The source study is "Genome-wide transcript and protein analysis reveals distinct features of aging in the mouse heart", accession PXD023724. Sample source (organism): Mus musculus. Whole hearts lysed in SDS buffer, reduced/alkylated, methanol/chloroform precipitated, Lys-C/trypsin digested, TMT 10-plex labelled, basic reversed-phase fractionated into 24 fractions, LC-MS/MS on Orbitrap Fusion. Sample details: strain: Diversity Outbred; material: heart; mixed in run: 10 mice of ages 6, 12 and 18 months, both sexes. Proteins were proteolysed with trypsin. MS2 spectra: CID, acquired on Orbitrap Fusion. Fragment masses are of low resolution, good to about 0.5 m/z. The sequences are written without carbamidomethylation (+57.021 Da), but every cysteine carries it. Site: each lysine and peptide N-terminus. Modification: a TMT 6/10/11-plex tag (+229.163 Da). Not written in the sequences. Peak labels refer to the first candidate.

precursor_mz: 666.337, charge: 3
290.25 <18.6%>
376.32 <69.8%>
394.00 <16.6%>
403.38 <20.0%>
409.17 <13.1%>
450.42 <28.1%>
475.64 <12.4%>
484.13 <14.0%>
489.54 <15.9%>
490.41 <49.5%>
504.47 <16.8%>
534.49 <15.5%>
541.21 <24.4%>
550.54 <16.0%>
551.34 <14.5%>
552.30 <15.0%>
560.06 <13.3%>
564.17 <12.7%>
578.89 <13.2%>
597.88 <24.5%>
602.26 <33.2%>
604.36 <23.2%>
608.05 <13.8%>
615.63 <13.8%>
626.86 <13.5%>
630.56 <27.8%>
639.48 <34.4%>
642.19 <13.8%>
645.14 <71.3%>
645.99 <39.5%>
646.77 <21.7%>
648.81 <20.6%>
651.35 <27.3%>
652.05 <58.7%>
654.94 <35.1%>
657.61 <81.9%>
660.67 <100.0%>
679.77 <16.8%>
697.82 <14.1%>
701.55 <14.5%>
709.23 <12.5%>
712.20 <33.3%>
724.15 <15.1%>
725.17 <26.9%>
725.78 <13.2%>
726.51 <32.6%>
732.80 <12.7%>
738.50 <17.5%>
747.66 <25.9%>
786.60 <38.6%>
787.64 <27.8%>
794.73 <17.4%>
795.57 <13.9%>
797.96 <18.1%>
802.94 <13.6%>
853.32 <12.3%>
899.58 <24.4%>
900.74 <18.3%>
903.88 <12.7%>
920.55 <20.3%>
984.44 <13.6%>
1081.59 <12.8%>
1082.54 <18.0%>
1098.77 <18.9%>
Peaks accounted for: 290.25 y2 +DR, 403.38 y3 +L, 534.49 y4 +M, 984.44 y8, 642.19 y11 2+ +ALN, 490.41 b2 +FI, 786.60 b6, 899.58 b7 +L, 797.96 b13 2+, 660.67 prec-H2O 3+
Sequence: FIPGAALNSM(+15.99)TDMLDR [high]; else FIPGAALNSMTDM(+15.99)LDR [very low]
The fragments leave the site open.
Molecular formula: C83[13C]4H142N21[15N]O27S2
Monoisotopic mass: 1995.9961 Da
Source protein: Isoleucine--tRNA ligase, mitochondrial (Iars2, Q8BIJ6)
Position in protein: 501-516
Protein's organism: Mus musculus
Neutral mass: 1995.989 Da
Residues whose order the peaks leave open: F1-I2, P3-A5, S9-D12, D15-R16